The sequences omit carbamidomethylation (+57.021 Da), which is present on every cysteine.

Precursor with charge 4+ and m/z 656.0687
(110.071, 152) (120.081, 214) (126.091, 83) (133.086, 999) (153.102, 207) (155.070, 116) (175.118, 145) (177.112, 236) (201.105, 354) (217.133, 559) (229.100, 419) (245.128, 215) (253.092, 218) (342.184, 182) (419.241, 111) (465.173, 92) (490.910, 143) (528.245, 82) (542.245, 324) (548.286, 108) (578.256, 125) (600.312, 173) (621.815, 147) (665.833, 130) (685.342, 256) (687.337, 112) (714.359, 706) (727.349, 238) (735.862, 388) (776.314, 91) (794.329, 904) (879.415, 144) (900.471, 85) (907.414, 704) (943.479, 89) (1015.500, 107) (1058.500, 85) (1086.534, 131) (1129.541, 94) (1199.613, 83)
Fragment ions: y1 +R 175.118, y3 +LM 419.241, y4 +E 548.286, y5 +H 685.342, y7 +SK(+43.01) 943.479, y8 +D 1058.500, y9 +A 1129.541, y10++ +L 621.815, y11++ +M 687.337, y12++ +P 735.862, y12+++ 490.910, b2 +DH 253.092, b4 +PD 465.173, b5 +L 578.256, b7 +TD 794.329, b8 +L 907.414, y12-NH3++ 727.349, b7-H2O 776.314, a8 879.415, internal-PM-CO 201.105, internal-PF-CO 217.133, internal-PM 229.100, internal-PF 245.128, internal-PFP 342.184, internal-PMLAD 528.245, internal-PDLTD 542.245, immonium H 110.071, immonium F 120.081
Top hit: DHPDLTDLPFPMLADSK(+43.01)HELMR (0.55) / another sequence or form (0.45)
Precursor neutral mass: 2620.246 Da

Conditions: The sample is from Streptomyces coelicolor. Experimental condition: strain: M145; material: mycelium cells; medium: TSB with 50 mM glucose; time: log phase, 2 days. Peptides were produced with trypsin as the protease. Data were collected with HCD fragmentation on Q Exactive HF-X.